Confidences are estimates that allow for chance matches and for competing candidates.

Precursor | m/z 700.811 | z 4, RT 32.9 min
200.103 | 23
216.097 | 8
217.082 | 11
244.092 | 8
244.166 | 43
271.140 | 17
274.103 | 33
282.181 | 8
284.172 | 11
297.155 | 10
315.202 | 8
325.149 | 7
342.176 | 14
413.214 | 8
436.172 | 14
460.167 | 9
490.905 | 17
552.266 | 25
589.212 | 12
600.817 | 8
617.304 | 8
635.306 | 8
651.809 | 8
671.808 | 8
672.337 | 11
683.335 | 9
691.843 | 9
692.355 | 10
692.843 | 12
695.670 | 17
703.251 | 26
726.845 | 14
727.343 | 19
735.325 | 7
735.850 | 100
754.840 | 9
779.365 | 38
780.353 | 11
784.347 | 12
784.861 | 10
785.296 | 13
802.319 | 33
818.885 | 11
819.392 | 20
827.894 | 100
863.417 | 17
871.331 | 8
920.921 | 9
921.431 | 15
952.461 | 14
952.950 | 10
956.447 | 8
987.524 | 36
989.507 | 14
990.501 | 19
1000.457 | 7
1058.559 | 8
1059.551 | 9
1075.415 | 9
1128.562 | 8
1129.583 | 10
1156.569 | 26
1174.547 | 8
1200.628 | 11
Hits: {"TDDQENVSADAPSPAQENGEKGEFHK": 0.99}
Mods: none; Theoretical neutral mass: 2799.2220 Da; Bond coverage: 15 of 25; Protein match: Nuclear prelamin A recognition factor (NARF, Q9UHQ1); Neutral mass: 2799.215 Da; Order taken from the database: T1-D2, D3-Q4, P14-A15, E17-K21, G22-F24, H25-K26
Fragment annotation:
735.850 → y13^2
827.894 → y15^2
779.365 → y14^2
802.319 → b7
274.103 → int(SAD)
703.251 → b6
552.266 → y15^3
200.103 → int(AQ)
819.392 → y15-NH3^2
727.343 → y13-NH3^2
863.417 → y16^2
490.905 → y13^3
726.845 → y13-H2O^2
785.296 → b7-NH3
589.212 → b5
217.082 → b2
818.885 → y15-H2O^2
284.172 → y2
297.155 → int(PAQ)
920.921 → y17^2
1075.415 → b10
460.167 → b4
216.097 → int(DQ-CO)
1174.547 → y10
651.809 → y11^2
617.304 → y5
244.092 → int(DQ)
871.331 → b8-H2O
956.447 → y18^2

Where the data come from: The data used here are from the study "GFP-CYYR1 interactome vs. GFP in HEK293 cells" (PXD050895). Species of origin: Homo sapiens. Sample details: strain: HEK293; material: cell lysate; extract: GFP-Trap affinity pull-down. Proteolytic enzyme: trypsin. Fragmentation: HCD; instrument: Q Exactive HF-X.